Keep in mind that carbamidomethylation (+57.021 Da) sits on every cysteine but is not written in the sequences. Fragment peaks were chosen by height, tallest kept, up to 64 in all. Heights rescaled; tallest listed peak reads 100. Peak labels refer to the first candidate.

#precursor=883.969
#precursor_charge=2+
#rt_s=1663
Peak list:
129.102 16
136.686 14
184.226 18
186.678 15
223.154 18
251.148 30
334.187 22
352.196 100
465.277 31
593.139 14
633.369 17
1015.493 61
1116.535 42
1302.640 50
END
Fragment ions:
y10	1015.493
y11	1116.535
y13	1302.640
b3	352.196
b4	465.277
y1-18	129.102
b3-18	334.187
b6-18	633.369
internal HI-28	223.154
internal HI	251.148
Putative peptide: ITHISVTPVSGEAEAQK
How sure: 90%
Elemental formula: C76H127N21O27 | Calculated monoisotopic mass: 1765.9210 Da | Matched intensity: 86% | Backbone bonds with an ion: 4 of 16 | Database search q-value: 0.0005 | Source protein: RRM domain-containing protein (ASPBRDRAFT_43218, A0A1L9UJI4) | Protein positions: 31-47 | Precursor neutral mass: 1765.923 Da

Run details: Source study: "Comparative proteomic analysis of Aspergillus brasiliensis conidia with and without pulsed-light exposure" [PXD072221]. The material is from Aspergillus brasiliensis CBS 101740. Experimental condition: strain: CBS 101740; material: conidia; treatment: pulsed light; dose: 1.24 J/cm2. The digesting enzyme was trypsin. Instrument for these spectra: Q Exactive HF.